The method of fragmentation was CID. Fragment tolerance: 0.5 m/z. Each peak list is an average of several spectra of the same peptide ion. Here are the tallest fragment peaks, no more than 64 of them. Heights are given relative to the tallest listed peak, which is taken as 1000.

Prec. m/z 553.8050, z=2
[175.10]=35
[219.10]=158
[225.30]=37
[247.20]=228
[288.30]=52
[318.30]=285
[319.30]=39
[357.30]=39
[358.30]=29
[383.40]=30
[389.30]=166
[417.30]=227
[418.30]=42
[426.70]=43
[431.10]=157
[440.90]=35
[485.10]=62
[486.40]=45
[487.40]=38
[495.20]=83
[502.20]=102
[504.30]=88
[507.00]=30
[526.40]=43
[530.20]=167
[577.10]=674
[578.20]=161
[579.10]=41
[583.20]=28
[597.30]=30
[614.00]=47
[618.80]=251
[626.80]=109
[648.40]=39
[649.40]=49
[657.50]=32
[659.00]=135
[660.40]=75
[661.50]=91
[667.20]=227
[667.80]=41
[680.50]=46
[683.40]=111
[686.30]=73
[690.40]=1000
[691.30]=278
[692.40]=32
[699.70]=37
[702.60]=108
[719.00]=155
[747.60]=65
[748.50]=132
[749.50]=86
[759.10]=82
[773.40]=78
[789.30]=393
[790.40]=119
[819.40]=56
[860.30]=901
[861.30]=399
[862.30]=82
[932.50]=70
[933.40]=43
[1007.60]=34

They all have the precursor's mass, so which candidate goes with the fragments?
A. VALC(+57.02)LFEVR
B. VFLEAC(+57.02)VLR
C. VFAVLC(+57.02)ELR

C
For the b and y ions, the match counts are 4 for A, 11 for B and 15 for C.

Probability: 99%
Fragment annotation:
m/z 175.10: y1+
m/z 288.30: y2+
m/z 577.10: y4+
m/z 690.40: y5+
m/z 789.30: y6+
m/z 860.30: y7+
m/z 431.10: y7++
m/z 1007.60: y8+
m/z 504.30: y8++
m/z 247.20: b2+
m/z 318.30: b3+
m/z 530.20: b5+
m/z 819.40: b7+
m/z 932.50: b8+
m/z 219.10: a2+
m/z 389.30: a4+
m/z 417.30: y3+ or b4+
m/z 578.20: y4+ isotope
m/z 691.30: y5+ isotope
m/z 790.40: y6+ isotope
m/z 861.30: y7+ isotope
m/z 933.40: b8+ isotope